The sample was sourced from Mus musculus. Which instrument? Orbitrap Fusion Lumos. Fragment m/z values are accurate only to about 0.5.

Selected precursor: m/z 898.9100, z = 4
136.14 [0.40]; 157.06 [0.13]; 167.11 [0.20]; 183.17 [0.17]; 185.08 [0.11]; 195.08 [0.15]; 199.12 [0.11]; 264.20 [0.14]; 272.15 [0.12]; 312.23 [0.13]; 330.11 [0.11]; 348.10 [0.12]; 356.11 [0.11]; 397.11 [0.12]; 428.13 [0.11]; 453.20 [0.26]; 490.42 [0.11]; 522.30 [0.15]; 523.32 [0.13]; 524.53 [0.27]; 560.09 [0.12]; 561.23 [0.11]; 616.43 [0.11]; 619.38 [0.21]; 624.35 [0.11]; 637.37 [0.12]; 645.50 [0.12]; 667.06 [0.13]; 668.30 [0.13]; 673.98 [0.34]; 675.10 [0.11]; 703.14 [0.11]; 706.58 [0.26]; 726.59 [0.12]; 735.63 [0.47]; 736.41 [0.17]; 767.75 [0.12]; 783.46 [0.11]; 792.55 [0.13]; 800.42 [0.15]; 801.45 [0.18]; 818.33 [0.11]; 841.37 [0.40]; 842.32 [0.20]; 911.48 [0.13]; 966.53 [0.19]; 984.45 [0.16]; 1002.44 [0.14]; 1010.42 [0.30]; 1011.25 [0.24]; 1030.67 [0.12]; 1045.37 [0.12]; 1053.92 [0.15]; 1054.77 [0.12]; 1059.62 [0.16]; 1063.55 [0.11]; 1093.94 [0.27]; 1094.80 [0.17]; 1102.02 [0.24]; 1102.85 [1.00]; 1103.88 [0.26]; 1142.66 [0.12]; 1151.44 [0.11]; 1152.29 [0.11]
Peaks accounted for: 272.15 y2 +PR | 428.13 y3 +R | 264.20 y4++ +V | 624.35 y5 +P | 792.55 y7 +PA | 524.53 y10++ +PAS | 667.06 y13++ +TLA | 841.37 y16++ +PNH | 1010.42 y19++ +TAS[Phospho] | 706.58 y20+++ +P | 1102.85 y21++ +S | 199.12 b2 +TP | 818.33 b7 | 157.06 y1-H2O | 1030.67 y10-NH3 | 984.45 b9-H3PO4 | 348.10 b3-H2O or y6++ | 560.09 b5 or y11++ | 673.98 y19+++ or y20-H3PO4+++ | 735.63 y21+++ or y14++ | 1151.44 y22++ or a10
Suggested sequence: TPS[Phospho]PPEEPS[Phospho]PLPSPTAS[Phospho]PNHTLAPASPAPVRPR - 50%; else TPS[Phospho]PPEEPSPLPS[Phospho]PTAS[Phospho]PNHTLAPASPAPVRPR - 15%; else TPS[Phospho]PPEEPS[Phospho]PLPS[Phospho]PTASPNHTLAPASPAPVRPR - 5%; else T[Phospho]PS[Phospho]PPEEPSPLPSPTAS[Phospho]PNHTLAPASPAPVRPR - 5%
Same sequence; the site is what is uncertain.